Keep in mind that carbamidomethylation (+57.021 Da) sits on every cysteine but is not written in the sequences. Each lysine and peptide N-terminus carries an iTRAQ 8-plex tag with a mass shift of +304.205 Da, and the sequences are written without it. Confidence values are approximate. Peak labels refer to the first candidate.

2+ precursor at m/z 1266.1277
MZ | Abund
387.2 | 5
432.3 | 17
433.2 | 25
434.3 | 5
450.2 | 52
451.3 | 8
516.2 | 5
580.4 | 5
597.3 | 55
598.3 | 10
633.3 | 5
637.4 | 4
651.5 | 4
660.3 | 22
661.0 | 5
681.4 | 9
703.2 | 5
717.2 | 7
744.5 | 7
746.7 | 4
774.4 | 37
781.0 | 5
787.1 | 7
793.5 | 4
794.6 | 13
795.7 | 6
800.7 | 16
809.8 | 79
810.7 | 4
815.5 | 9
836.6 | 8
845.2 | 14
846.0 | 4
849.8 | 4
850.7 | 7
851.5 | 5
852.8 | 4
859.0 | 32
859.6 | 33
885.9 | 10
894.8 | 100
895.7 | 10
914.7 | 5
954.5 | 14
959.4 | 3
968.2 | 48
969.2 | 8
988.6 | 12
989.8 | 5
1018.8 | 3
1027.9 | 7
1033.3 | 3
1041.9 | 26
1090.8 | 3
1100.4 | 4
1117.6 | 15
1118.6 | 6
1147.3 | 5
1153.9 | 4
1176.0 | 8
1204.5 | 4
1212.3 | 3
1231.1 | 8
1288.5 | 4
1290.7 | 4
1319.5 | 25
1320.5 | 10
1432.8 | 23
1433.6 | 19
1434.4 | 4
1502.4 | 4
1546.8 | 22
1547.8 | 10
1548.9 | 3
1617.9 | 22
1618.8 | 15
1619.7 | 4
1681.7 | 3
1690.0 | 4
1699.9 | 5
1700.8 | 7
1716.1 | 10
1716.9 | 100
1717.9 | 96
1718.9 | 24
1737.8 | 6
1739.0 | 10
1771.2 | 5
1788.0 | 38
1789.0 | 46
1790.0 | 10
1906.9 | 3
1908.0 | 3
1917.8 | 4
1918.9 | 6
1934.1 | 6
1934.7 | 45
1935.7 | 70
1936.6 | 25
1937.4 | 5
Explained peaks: 450.2 y4+ | 597.3 y5+ | 815.5 y7+ | 1737.8 y16+ | 433.2 b1+ | 681.4 b3+ | 794.6 b4+ | 851.5 b5+ | 988.6 b6+ | 1117.6 b7+ | 1319.5 b9+ | 1432.8 b10+ | 1546.8 b11+ | 774.4 b11++ | 1617.9 b12+ | 1716.9 b13+ | 859.0 b13++ | 1788.0 b14+ | 894.8 b14++ | 968.2 b15++ | 432.3 y4-H2O+ | 1699.9 b13-NH3+ | 434.3 b1+ isotope | 451.3 y4+ isotope | 598.3 y5+ isotope | 795.7 b4+ isotope | 989.8 b6+ isotope | 1118.6 b7+ isotope | 1320.5 b9+ isotope | 1433.6 b10+ isotope | 1547.8 b11+ isotope | 1618.8 b12+ isotope | 1717.9 b13+ isotope | 1789.0 b14+ isotope
Best hit: QTFIGHESDINAVAFFPNGY [firm]
Modified residues: only the fixed ones
Elemental formula: C110[13C]7H167N28[15N]O34
Monoisotopic mass: 2530.2435 Da
Bonds covered: 14 of 19
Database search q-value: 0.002
Termini: one end was not made by the enzyme
Order not fixed by the main ion series: T2-F3, S8-D9, P17-Y20

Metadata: The sample derives from Rattus rattus. Recorded for this sample: material: INS-1E insulinoma cells; strain: INS-1E. Proteins were proteolysed with trypsin. The instrument in this experiment was LTQ Orbitrap Velos; ions were fragmented by CID. Fragment masses are of low resolution, good to about 0.5 m/z.